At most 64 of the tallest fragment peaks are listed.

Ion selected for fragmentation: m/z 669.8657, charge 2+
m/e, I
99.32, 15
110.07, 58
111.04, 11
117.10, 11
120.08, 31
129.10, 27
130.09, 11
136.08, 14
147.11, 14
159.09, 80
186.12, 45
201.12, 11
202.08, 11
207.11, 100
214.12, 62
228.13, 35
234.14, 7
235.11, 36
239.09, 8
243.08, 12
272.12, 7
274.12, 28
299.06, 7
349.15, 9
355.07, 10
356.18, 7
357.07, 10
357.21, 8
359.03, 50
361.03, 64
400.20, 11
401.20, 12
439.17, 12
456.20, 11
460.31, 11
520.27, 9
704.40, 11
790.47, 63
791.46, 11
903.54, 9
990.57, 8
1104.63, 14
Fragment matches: 147.11: y1+ | 460.31: y4+ | 790.47: y7+ | 903.54: y8+ | 990.57: y9+ | 1104.63: y10+ | 235.11: b2+ | 349.15: b3+ | 129.10: y1-H2O+ | 130.09: y1-NH3+ | 207.11: a2+ | 120.08: immonium F
Top candidate: SFNSITTQSLLK [99%]
Formula: C59H99N15O20 | Calculated mass: 1337.7191 Da | Organism: Saccharomyces cerevisiae | Precursor neutral mass: 1337.717 Da | Order not shown by the fragments: S1-F2, T6-Q8, S9-L11

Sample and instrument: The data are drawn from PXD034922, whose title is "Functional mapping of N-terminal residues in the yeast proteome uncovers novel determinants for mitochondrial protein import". The sample comes from Saccharomyces cerevisiae. IgG affinity purification of protein A-tagged NAT subunits with ribosomes; overnight trypsin digestion; nanoLC C18 50 cm column, 98 min gradient; Q Exactive Plus, positive mode, Top20 data-dependent HCD. The peptides result from digestion with trypsin. The method of fragmentation was HCD.